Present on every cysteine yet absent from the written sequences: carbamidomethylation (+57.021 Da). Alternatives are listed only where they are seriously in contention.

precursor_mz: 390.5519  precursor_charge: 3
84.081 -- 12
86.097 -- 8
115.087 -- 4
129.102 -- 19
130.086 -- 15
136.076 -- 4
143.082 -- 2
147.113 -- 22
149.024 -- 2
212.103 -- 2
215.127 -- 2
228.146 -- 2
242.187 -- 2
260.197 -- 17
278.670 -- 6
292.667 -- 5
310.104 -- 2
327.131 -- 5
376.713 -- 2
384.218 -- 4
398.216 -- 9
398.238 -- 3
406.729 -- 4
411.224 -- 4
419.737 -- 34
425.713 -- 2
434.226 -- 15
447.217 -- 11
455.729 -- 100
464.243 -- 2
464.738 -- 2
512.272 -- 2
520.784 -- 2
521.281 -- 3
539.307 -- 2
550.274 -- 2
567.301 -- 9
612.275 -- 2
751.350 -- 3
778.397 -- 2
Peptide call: PNN(deam)KIVQN(deam)LK
Match probability: 80%
Runners-up: PN(deam)NKIVQN(deam)LK [5%]; something unlisted [15%]
The doubt is over which residue is modified.
Observed mass: 1168.634 Da
Peak annotations for the leading candidate: 84.081 [K-NH3 immonium] | 86.097 [L/I immonium] | 129.102 [y1-H2O] | 130.086 [y1-NH3] | 147.113 [y1] | 212.103 [b2] | 242.187 [y2-H2O] | 260.197 [y2] | 310.104 [b3-NH3] | 327.131 [b3]

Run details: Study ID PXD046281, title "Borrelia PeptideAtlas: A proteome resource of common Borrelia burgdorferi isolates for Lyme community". The sample comes from Borreliella burgdorferi. Conditions of this sample: run type: fraction series; strain: B31-5A4; extract: total proteome, high pH reversed-phase fractionation; fraction: fraction 7.